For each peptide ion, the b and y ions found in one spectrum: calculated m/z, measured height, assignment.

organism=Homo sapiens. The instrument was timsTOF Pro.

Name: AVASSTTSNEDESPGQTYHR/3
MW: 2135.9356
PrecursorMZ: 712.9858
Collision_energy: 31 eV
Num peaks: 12
312.178 999 y2+
429.714 821 y7++
576.289 448 y4+
760.324 700 y13++
810.848 719 y14++
858.422 700 y7+
861.372 486 y15++
904.888 663 y16++
945.454 345 y8+
948.404 784 y17++
983.922 551 y18++
1189.523 598 y10+

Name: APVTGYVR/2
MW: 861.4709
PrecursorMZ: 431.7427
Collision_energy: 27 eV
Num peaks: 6
274.187 333 y2+
426.235 229 b5+
494.272 616 y4+
595.320 795 y5+
694.388 999 y6+
791.441 343 y7+

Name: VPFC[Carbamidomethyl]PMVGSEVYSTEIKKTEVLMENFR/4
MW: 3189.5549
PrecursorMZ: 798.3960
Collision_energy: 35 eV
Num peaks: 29
344.197 521 b3+
436.230 147 y3+
504.228 423 b4+
565.273 355 y4+
601.280 251 b5+
633.829 527 y10++
696.313 907 y5+
697.877 570 y11++
732.321 478 b6+
754.419 380 y12++
809.397 313 y6+
818.940 662 y13++
831.389 545 b7+
869.464 337 y14++
888.411 539 b8+
908.466 447 y7+
912.980 472 y15++
975.443 441 b9+
994.512 999 y16++
1037.508 282 y8+
1044.046 227 y17++
1104.485 478 b10+
1138.556 257 y9+
1142.055 355 b20++
1180.594 545 y20++
1191.590 435 b21++
1203.554 441 b11+
1266.651 202 y10+
1394.746 313 y11+

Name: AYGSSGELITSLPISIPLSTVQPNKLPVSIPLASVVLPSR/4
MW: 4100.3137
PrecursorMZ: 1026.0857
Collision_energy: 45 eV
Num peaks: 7
519.819 701 y10++
571.356 869 y5+
652.257 843 b7+
670.425 999 y6+
1038.631 909 y10+
1151.678 376 y22++
1179.589 804 b12+

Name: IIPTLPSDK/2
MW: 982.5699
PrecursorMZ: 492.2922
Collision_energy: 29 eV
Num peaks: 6
262.140 251 y2+
349.172 402 y3+
446.225 939 y4+
559.309 501 y5+
660.356 208 y6+
757.409 999 y7+